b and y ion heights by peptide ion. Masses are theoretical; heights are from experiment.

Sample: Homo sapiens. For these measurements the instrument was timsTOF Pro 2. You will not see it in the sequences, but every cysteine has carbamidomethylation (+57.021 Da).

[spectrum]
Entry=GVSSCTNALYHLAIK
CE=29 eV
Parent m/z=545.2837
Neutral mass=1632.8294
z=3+
mz         Relative   label
260.197    51         y2
331.161    23         b4
331.234    89         y3
444.318    54         y4
521.806    53         y9(2+)
572.330    46         y10(2+)
581.377    86         y5
652.345    68         y11(2+)
695.861    46         y12(2+)
739.377    100        y13(2+)
744.440    61         y6
857.524    71         y7
928.561    46         y8
1042.604   21         y9
1143.652   12         y10

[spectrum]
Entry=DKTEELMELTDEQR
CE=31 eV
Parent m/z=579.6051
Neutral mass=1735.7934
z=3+
mz         Relative   label
244.129    55         b2
303.178    36         y2
324.651    4          y5(2+)
345.177    43         b3
424.197    51         b7(2+)
432.220    51         y3
474.219    40         b4
547.247    61         y4
603.262    69         b5
648.295    100        y5
716.346    64         b6
761.379    55         y6
847.387    28         b7
890.421    37         y7
976.429    50         b8
1089.513   58         b9

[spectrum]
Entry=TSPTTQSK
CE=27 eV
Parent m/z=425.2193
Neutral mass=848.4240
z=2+
mz         Relative   label
362.203    79         y3
463.251    85         y4
564.299    100        y5
661.352    72         y6
748.384    93         y7

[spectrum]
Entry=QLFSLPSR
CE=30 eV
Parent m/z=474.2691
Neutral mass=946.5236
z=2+
mz         Relative   label
242.150    51         b2
359.204    63         y3
389.218    29         b3
472.288    27         y4
559.320    41         y5
706.388    100        y6
819.472    23         y7

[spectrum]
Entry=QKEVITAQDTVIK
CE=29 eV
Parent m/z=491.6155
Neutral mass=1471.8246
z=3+
mz         Relative   label
257.161    59         b2
359.265    33         y3
386.203    30         b3
460.313    33         y4
485.272    64         b4
575.340    73         y5
598.356    54         b5
699.404    56         b6
703.398    56         y6
770.441    92         b7
774.436    76         y7
875.483    100        y8
1013.526   51         b9

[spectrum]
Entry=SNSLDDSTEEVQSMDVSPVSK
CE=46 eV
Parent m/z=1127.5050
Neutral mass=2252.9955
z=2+
mz         Relative   label
402.198    83         b4
430.266    78         y4
517.298    87         y5
616.366    47         y6
632.252    51         b6
731.393    44         y7
949.375    38         b9
949.466    70         y9
1077.525   36         y10
1078.417   65         b10
1176.593   85         y11
1177.485   100        b11
1392.576   12         b13

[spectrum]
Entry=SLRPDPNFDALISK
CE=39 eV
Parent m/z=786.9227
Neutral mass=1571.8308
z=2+
mz         Relative   label
201.123    38         b2
234.145    84         y2
347.229    100        y3
357.224    50         b3
460.313    62         y4
531.350    58         y5
569.304    41         b5
780.400    22         b7
793.445    33         y7
1004.541   29         y9
1042.495   97         b9
1113.532   29         b10
1339.700   40         b12

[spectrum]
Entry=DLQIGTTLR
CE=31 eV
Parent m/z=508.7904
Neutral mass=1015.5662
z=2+
mz         Relative   label
357.177    53         b3
389.251    46         y3
470.261    53         b4
490.298    49         y4
527.282    49         b5
547.320    100        y5
660.404    71         y6
788.462    93         y7

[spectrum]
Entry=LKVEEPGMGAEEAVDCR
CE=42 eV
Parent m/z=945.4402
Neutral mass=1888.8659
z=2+
mz         Relative   label
335.150    90         y2
450.177    99         y3
599.340    100        b5
749.325    59         y6
949.404    85         y8
1006.426   79         y9
1194.488   70         y11
1291.541   50         y12